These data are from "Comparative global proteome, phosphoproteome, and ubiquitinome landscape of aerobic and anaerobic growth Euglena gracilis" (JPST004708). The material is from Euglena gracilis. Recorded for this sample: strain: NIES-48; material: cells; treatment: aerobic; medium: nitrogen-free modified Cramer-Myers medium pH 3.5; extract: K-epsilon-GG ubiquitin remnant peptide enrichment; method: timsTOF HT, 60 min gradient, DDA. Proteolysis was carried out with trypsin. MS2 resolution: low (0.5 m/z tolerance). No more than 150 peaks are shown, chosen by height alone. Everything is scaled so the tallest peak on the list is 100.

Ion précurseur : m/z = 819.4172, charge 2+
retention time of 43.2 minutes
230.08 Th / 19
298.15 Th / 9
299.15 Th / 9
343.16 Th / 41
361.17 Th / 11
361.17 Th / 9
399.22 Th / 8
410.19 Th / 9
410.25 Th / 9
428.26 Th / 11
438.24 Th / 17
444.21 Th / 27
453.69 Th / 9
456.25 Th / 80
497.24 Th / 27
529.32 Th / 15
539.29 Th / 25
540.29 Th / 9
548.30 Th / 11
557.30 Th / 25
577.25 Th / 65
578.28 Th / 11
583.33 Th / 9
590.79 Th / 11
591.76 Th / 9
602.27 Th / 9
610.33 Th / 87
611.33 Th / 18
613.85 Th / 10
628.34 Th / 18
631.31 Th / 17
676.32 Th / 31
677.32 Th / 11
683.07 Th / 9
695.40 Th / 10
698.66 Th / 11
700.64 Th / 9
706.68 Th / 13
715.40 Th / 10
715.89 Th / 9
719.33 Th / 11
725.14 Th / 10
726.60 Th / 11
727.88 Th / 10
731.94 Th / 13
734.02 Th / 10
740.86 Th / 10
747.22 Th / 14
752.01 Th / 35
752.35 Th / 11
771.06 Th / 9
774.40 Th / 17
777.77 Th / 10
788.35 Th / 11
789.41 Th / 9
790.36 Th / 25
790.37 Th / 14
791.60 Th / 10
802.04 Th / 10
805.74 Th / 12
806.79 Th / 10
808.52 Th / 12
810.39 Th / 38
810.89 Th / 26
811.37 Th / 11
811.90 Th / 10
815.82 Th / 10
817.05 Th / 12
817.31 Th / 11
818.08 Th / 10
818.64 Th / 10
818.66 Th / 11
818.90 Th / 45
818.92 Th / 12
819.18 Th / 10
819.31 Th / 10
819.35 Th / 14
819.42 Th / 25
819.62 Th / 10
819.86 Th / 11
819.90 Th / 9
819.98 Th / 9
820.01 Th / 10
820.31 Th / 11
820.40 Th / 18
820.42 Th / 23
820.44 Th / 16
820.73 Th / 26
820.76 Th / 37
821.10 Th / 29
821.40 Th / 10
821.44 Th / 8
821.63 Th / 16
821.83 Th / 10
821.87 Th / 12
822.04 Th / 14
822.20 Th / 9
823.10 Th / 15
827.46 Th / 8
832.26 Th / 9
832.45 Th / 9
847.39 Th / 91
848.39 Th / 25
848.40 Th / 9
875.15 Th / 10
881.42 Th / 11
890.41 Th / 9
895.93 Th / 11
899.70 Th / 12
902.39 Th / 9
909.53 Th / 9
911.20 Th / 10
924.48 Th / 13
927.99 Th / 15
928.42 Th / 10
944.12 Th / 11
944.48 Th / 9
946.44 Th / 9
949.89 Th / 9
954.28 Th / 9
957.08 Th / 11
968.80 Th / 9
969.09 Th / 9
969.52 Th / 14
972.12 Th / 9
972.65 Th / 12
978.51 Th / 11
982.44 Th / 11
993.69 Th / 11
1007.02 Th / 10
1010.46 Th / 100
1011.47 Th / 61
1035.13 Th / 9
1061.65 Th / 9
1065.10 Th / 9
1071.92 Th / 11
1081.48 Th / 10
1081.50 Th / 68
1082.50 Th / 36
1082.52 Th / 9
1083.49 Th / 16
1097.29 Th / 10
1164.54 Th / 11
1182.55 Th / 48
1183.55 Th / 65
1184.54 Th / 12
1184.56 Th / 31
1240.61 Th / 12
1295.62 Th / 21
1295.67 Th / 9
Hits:
1. SAALLTAYGNVESWR: 99%
Share of listed intensity explained: 38%; Bonds covered: 10 of 14; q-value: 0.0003; From protein: Ubiquinol-cytochrome-c reductase complex core protein 2, mitochondrial (P43265); Residues: 396-410; Order not shown by the fragments: S1-A3, E12-S13, W14-R15
Fragment matches:
ion	m/z
y8	1010.46
y7	847.39
b7-H2O	610.33
b5	456.25
y9	1081.50
y4	577.25
y8 isotope	1011.47
y10	1182.55
b4	343.16
parent-H2O 2+	810.39
y9 isotope	1082.50
y5	676.32
b6-H2O	539.29
y6	790.36
b6	557.30
y11	1295.62
b3	230.08
b7-H2O isotope	611.33
b7	628.34
b5-H2O	438.24
a6	529.32
y2	361.17
a5	428.26
y4 isotope	578.28
y5 isotope	677.32
b6-H2O isotope	540.29
b10-H2O	944.48